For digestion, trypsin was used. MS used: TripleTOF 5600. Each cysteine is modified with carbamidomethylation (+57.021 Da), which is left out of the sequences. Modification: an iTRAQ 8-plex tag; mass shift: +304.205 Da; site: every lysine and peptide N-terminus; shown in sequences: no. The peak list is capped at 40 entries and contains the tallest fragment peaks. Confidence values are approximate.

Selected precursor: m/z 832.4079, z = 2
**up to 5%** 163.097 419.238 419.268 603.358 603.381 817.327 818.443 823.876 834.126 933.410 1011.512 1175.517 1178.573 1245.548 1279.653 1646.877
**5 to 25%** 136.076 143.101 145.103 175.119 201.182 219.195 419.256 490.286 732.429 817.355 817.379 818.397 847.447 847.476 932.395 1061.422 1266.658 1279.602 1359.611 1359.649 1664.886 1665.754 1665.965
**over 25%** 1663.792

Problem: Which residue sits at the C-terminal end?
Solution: R, that is, arginine.

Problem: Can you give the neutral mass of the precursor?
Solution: 1662.801 Da, calculated as (m/z − 1.00728) × 2.

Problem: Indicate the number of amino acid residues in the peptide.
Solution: 11 residues long.

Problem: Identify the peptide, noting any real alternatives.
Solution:
1. NALEN[Deamidated]YAYNMR (99%)

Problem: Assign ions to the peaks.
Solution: 136.076 (Y immonium), 175.119 (y1), 419.256 (b1), 490.286 (b2), 603.381 (b3), 732.429 (b4), 817.355 (y6), 847.447 (b5), 932.395 (y7), 1061.422 (y8), 1245.548 (y10)

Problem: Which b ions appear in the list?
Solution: b1, b2, b3, b4 and b5.

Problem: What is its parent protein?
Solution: Heat shock cognate 70 kDa protein (Ahy_B03g068396, A0A445A9Y6), residues 554 to 564; the same sequence is also encoded elsewhere (other genes: 4).